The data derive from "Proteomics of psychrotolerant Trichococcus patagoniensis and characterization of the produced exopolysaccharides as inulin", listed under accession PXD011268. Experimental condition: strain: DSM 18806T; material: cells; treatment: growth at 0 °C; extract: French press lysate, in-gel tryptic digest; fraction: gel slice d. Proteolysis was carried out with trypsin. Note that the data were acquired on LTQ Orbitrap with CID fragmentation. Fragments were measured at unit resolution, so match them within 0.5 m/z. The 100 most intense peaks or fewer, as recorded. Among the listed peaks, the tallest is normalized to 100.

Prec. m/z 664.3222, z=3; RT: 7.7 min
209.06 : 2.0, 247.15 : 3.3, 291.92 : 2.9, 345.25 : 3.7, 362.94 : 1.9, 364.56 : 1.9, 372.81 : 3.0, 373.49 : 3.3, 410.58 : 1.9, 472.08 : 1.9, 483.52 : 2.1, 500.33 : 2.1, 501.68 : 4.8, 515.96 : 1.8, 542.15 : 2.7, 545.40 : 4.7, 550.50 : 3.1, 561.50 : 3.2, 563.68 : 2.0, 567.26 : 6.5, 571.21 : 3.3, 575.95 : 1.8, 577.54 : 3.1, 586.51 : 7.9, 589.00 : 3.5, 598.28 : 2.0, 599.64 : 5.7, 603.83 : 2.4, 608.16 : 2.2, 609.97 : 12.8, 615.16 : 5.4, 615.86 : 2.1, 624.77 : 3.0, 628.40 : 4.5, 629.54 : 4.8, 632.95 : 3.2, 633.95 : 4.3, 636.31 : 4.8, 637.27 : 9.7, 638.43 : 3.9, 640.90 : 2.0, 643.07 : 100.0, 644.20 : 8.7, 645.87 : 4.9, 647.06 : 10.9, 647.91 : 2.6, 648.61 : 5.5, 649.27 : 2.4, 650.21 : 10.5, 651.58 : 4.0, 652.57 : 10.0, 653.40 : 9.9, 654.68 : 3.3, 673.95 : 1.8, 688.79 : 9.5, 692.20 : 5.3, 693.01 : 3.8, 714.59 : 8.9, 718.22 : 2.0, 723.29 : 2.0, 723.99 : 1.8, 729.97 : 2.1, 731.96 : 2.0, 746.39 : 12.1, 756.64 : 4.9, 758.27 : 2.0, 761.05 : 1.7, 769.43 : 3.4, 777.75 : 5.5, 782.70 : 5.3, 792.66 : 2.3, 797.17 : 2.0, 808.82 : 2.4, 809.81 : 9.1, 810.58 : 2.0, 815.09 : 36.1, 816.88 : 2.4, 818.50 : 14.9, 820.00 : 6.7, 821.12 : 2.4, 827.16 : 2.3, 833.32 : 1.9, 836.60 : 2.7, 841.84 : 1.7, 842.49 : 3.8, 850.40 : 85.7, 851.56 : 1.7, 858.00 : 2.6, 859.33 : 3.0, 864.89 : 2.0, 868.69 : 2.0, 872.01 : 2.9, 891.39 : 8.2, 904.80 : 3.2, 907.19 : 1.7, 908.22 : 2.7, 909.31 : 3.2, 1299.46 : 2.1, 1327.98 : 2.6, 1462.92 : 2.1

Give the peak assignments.
y_6	692.20
y_8 +AK	891.39
y_12^2	688.79
y_13^2 +D	746.39
y_14^2 +H	815.09
y_15^2 +A	850.40
y_16^3 +K	609.97
b_4	500.33
b_5 +D	615.16
b_11	1299.46
b_11^2	650.21
b_14^2 +M(ox)GD	809.81
b_15^2 +V	859.33
b_12-H2O^2	714.59

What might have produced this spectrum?
YKAHDENNQAKM(ox)GDVVR [very strong]

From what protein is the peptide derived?
Small ribosomal subunit protein uS17 (rpsQ, A0A2T5IP95), residues 47 to 63.

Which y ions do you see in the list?
y6, y8, y12, y13, y14, y15 and y16.

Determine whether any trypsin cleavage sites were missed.
missed=2; after K2 and K11.

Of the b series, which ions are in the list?
b4, b5, b11, b14 and b15.